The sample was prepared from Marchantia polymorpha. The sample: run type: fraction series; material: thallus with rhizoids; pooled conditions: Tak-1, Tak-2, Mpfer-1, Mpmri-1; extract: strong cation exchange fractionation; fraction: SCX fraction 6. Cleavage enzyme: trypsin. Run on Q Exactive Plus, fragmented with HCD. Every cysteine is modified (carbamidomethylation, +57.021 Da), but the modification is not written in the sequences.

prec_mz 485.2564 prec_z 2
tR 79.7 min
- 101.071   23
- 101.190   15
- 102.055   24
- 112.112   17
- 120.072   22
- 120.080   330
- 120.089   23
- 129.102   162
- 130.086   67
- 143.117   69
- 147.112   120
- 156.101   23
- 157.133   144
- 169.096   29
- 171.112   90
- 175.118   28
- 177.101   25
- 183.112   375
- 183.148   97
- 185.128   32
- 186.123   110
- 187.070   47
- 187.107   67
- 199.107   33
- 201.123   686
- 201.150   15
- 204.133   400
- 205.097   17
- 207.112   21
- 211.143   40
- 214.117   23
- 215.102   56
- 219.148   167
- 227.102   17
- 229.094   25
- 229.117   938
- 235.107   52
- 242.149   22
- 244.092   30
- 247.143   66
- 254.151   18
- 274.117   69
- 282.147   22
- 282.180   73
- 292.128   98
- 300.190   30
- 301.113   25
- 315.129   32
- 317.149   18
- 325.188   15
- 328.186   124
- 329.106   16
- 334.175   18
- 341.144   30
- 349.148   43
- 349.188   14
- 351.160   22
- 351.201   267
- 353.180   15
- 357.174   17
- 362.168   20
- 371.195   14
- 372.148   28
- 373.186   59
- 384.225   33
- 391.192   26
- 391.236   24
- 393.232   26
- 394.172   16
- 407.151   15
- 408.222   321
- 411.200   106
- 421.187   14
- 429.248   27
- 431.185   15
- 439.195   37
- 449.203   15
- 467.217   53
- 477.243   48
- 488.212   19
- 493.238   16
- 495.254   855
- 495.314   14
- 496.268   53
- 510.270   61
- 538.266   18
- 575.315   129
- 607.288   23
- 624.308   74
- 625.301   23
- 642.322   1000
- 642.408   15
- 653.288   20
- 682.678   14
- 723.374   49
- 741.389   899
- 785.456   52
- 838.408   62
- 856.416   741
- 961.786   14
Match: LDVFSGFGK
Conf.: 99%
Modifications: none
Monoisotopic mass: 968.4967 Da
Error: +1.6 ppm
Matched intensity: 77%
Backbone bonds with an ion: 8 of 8
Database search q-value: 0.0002
Source protein: Adenylosuccinate synthetase, chloroplastic (PURA, A0A176VFQ6)
Protein's organism: Marchantia polymorpha
Stretches of unproven order: none
Peak labels:
- 147.112: y1
- 204.133: y2
- 351.201: y3
- 408.222: y4
- 495.254: y5
- 642.322: y6
- 741.389: y7
- 371.195: y7++
- 856.416: y8
- 229.117: b2
- 328.186: b3
- 129.102: y1-H2O
- 130.086: y1-NH3
- 186.123: y2-H2O
- 187.107: y2-NH3
- 334.175: y3-NH3
- 391.192: y4-NH3
- 477.243: y5-H2O
- 624.308: y6-H2O
- 625.301: y6-NH3
- 723.374: y7-H2O
- 838.408: y8-H2O
- 201.123: a2
- 300.190: a3
- 177.101: internal GF-CO
- 205.097: internal GF
- 207.112: internal FS-CO
- 215.102: internal DV
- 219.148: internal VF-CO
- 235.107: internal FS
- 247.143: internal VF
- 274.117: internal FSG-H2O
- 292.128: internal FSG
- 349.148: internal SGFG
- 362.168: internal DVF
- 439.195: internal FSGF
- 449.203: internal DVFS
- 120.080: immonium F